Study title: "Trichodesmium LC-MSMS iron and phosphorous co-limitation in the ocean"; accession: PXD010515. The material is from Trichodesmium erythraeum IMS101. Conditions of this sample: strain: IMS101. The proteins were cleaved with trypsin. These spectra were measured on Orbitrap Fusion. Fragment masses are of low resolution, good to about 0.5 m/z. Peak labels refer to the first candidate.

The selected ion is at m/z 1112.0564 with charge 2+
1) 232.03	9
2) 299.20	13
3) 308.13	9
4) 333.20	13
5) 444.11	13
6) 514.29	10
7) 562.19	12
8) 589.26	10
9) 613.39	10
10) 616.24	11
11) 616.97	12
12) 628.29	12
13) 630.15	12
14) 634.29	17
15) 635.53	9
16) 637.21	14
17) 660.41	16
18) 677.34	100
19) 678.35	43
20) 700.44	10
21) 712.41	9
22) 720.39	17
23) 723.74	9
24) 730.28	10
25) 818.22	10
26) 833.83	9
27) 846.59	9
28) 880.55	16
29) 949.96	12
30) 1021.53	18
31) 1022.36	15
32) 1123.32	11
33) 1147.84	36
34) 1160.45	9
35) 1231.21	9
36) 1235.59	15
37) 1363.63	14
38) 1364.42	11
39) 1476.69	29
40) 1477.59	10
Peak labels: 677.34 is y5 | 1235.59 is y10 | 1363.63 is y11 | 1476.69 is y12 | 634.29 is b6 | 660.41 is y5-NH3 | 1160.45 is y9-H2O | 616.24 is b6-H2O | 730.28 is b7-NH3 | 678.35 is y5 13C | 1477.59 is y12 13C
Peptide candidates: {"TSIFNALIQGQEEDPNKYR": 0.90}
Mods: none | Formula: C97H151N27O33 | Monoisotopic mass: 2222.0968 Da | Error: +0.7 ppm | Bonds covered: 5 of 18 | Protein match: Protein Thf1 (thf1, Q116P5) | Residues: 74-92 | Species: Trichodesmium erythraeum | Observed mass: 2222.098 Da